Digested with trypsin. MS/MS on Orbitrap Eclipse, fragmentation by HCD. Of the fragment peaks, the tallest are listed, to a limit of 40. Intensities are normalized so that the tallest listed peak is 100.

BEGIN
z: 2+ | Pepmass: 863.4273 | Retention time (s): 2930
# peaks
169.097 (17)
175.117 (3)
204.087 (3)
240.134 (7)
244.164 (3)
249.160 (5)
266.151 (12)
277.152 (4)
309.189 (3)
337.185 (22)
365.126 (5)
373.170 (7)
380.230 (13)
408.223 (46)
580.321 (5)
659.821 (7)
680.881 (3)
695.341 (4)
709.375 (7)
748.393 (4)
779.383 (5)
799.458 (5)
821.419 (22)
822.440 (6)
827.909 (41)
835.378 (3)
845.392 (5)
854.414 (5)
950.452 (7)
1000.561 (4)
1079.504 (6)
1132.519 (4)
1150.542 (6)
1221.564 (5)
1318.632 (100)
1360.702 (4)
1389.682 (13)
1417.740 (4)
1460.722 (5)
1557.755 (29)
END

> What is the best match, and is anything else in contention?
  APPAAPAAEEPGSPGGPPR (0.99)

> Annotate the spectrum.
1318.632: y14
408.223: b5
827.909: y18(2+)
1557.755: y17
337.185: b4
821.419: y9
169.097: b2
380.230: a5
1389.682: y15
266.151: b3
659.821: y14(2+)
950.452: y10
240.134: int PAA
1150.542: y12
1079.504: y11
854.414: parent-H2O(2+)
1460.722: y16
580.321: y6
779.383: y17(2+)
1221.564: y13
695.341: y15(2+)
1132.519: y12-H2O
175.117: y1
309.189: a4